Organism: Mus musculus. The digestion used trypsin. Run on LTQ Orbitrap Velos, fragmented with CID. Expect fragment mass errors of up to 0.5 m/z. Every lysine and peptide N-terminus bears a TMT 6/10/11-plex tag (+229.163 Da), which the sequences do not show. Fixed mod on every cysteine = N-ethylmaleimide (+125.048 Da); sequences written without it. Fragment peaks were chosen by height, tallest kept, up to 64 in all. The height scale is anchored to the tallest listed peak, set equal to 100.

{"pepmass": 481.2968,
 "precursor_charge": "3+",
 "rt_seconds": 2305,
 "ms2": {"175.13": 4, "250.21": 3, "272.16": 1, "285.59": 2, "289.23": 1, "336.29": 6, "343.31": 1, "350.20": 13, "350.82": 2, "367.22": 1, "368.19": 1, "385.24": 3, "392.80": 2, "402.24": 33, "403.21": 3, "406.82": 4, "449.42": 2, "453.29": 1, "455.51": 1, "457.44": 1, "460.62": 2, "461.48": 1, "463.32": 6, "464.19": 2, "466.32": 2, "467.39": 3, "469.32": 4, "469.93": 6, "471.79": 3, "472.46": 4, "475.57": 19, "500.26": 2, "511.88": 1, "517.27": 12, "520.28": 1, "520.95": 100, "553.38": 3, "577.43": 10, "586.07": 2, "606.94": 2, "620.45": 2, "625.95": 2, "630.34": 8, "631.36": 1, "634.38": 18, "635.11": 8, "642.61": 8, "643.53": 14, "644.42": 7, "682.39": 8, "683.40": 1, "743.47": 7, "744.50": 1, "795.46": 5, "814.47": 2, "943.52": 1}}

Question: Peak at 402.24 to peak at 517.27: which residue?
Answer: Gap of 115.03 observed, consistent with residue mass 115.03 for aspartate (D).

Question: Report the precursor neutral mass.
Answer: Result 1440.869 Da; calc: (m/z − 1.00728) × 3.

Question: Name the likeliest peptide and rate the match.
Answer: {"LRAELLDLNR": "firm"}

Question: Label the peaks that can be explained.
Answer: 520.95 b_7++, 402.24 y_3, 475.57 parent-H2O+++, 634.38 b_9++, 350.20 b_4++, 517.27 y_4, 577.43 b_8++, 630.34 y_5, 682.39 b_4-NH3, 743.47 y_6, 795.46 b_5-NH3, 406.82 b_5++, 175.13 y_1, 472.46 y_8++, 385.24 y_3-NH3, 553.38 b_3-NH3, 403.21 y_3 isotope, 683.40 b_4-NH3 isotope, 744.50 y_6 isotope, 631.36 y_5 isotope, 943.52 y_8

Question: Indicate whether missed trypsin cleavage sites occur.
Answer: Yes, 1; the enzyme did not cut after R2.

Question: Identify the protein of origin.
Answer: Myogenesis-regulating glycosidase (Myorg, Q69ZQ1), residues 87 to 96.